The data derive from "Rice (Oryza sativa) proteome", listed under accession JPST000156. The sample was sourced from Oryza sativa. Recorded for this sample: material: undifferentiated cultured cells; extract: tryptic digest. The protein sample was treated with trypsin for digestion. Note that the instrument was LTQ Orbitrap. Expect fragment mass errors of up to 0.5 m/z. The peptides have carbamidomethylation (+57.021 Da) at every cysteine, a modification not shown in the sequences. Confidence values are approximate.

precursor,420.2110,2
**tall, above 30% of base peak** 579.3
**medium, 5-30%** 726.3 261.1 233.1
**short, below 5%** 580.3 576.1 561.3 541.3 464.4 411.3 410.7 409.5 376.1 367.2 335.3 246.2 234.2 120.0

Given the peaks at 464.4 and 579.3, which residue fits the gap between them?
The step is 114.9; aspartate (D) has residue mass 115.0 and matches it.

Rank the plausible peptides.
LFDETSK
Reliability: 99%

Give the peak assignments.
233.1  a2
261.1  b2
335.3  y3
376.1  b3
411.3  parent-H2O^2+
464.4  y4
579.3  y5
580.3  y5 13C
726.3  y6

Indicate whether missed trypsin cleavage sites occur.
None.